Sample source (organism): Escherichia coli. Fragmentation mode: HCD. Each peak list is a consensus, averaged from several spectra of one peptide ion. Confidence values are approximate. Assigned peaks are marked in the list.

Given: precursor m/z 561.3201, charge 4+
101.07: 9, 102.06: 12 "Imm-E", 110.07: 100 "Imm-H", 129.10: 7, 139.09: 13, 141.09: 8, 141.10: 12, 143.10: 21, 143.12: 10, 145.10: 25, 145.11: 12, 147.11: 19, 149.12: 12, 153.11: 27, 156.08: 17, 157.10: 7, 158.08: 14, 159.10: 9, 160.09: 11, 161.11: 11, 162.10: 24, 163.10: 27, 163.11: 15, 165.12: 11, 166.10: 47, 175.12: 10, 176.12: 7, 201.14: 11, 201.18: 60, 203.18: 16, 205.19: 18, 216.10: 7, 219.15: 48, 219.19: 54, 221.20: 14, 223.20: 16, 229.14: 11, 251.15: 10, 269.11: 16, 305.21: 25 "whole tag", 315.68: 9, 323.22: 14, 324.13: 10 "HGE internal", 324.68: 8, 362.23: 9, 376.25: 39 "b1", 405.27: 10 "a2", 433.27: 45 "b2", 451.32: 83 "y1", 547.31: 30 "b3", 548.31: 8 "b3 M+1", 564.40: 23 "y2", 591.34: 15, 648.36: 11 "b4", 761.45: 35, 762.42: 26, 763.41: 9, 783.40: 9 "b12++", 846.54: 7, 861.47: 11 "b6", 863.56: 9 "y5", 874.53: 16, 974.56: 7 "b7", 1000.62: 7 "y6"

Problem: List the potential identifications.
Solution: (itraq8)-AGNTNVIHMHGELLK(itraq8)
Est. probability: 0.99

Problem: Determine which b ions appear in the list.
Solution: b1, b2, b3, b4, b6, b7 and b12.

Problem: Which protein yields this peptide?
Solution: NAD-dependent protein deacylase (cobB, P75960), residues 138 to 152.

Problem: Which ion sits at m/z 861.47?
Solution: You are looking at b6 at m/z 861.47, which corresponds to the first 6 residues (AGNTNV), charge 1+.

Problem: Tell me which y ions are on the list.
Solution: y1, y2, y5 and y6.